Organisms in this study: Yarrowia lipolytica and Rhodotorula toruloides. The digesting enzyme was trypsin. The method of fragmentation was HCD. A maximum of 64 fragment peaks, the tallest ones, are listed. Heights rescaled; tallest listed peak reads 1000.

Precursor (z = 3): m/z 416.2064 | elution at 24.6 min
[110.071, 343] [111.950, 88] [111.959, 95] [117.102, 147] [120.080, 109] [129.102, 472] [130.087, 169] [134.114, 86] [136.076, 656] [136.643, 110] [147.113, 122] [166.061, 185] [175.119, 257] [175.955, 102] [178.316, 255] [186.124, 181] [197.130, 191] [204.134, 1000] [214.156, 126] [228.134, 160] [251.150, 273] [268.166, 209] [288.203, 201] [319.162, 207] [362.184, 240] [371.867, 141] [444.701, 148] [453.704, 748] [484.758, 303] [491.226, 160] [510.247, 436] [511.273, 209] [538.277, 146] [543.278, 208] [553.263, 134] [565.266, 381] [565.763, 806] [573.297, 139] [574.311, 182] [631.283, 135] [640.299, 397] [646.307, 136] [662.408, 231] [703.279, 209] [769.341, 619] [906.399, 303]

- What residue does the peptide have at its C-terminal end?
  Lysine, i.e. K.

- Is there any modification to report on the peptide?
  None to report.

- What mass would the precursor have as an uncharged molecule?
  With 1.00728 as the proton mass, (m/z − 1.00728) × 3 = 1245.597 Da.

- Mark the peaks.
  147.113 [y1]; 204.134 [y2]; 319.162 [y3]; 553.263 [y5]; 640.299 [y6]; 769.341 [y7]; 906.399 [y8]; 453.704 [y8²⁺]; 510.247 [y9²⁺]; 228.134 [b2]; 129.102 [y1-H2O]; 130.087 [y1-NH3]; 186.124 [y2-H2O]; 444.701 [y8-H2O²⁺]; 565.266 [y10-H2O²⁺]; 565.763 [y10-NH3²⁺]; 251.150 [int(IH)]; 110.071 [immonium H]; 136.076 [immonium Y]

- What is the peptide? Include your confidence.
    VQIHESAYDGK | 99%

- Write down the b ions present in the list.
  b2.

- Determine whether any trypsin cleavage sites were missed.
  No missed cleavages.